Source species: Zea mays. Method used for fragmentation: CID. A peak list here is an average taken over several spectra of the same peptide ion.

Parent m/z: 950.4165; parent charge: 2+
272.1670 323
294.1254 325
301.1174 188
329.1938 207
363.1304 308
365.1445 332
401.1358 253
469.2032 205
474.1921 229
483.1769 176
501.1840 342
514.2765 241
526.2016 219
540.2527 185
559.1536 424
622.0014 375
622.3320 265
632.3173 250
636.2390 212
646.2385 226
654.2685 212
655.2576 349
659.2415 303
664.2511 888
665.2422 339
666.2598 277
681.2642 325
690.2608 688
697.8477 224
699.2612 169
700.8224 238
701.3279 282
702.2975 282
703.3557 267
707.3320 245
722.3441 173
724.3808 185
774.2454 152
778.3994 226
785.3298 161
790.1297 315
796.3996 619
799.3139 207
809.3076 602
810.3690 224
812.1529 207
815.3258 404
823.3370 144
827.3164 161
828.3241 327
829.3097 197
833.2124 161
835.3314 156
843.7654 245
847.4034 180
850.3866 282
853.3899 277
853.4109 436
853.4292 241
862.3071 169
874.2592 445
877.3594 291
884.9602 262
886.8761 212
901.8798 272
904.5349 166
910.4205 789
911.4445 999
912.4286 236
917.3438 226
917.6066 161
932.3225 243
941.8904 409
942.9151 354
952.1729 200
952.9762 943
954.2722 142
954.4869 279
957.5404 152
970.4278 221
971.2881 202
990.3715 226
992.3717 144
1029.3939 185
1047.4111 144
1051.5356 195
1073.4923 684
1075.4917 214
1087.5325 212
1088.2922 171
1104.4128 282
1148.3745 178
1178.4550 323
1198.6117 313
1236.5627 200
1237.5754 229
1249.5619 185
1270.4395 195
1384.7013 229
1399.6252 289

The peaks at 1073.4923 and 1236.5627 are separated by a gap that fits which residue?
The interval measures 163.0704 and matches tyrosine (Y), residue mass 163.0633.

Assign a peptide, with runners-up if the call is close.
AGAGDEYYYGGPGQGQGPR
Assignment confidence: 99%

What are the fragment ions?
272.1670 -> y2, 329.1938 -> y3, 514.2765 -> y5, 796.3996 -> y8, 853.4292 -> y9, 910.4205 -> y10, 1073.4923 -> y11, 1236.5627 -> y12, 1399.6252 -> y13, 501.1840 -> b6, 664.2511 -> b7, 827.3164 -> b8, 990.3715 -> b9, 1047.4111 -> b10, 1104.4128 -> b11, 877.3594 -> y17-H2O^2+, 483.1769 -> b6-H2O, 646.2385 -> b7-H2O, 809.3076 -> b8-H2O, 1029.3939 -> b10-H2O, 799.3139 -> a8, 941.8904 -> precursor-NH3^2+, 1237.5754 -> y12 13C

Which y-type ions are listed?
y2, y3, y5, y8, y9, y10, y11, y12 and y13.

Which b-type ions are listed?
b6, b7, b8, b9, b10 and b11.

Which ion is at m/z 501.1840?
mz=501.1840; ion=b6; description=the first 6 residues (AGAGDE), charge 1+